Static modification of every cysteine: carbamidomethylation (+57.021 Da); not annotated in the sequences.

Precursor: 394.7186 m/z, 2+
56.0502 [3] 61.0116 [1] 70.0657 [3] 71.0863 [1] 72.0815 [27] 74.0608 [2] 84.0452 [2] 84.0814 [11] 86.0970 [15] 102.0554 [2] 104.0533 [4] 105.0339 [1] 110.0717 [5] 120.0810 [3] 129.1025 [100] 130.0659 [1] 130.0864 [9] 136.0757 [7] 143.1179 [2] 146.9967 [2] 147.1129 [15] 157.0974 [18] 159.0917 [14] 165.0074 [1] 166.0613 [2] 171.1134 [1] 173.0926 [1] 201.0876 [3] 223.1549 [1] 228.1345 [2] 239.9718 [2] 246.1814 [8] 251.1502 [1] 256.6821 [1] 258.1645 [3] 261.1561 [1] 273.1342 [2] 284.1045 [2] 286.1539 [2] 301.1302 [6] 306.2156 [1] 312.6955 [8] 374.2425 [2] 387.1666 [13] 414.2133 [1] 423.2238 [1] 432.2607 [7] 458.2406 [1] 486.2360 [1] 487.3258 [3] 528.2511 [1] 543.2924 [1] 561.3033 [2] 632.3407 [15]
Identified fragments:
147.1129	y1
246.1814	y2
432.2607	y3
561.3033	y4
632.3407	y5
157.0974	b2
228.1345	b3
130.0864	y1-NH3
543.2924	y4-H2O
129.1025	a2
143.1179	int VA-CO
171.1134	int VA
173.0926	int AE-CO
201.0876	int AE
286.1539	int WV
387.1666	int AEW
486.2360	int VAEW
72.0815	imm(V)
84.0452	imm(E-H2O)
84.0814	imm(K-NH3)
102.0554	imm(E)
159.0917	imm(W)
ID: GVAEWVK (99%)
Mods: none; Error: -0.2 ppm; Explained intensity: 74%; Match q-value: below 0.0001; Precursor neutral mass: 787.423 Da; Residues whose order the peaks leave open: G1-V2

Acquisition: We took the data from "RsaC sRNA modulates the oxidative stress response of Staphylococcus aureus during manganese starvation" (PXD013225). The sample under study is from Staphylococcus aureus. Conditions of this sample: material: cytoplasmic proteins; method: label-free nanoLC-MS/MS. Protein cleavage by trypsin.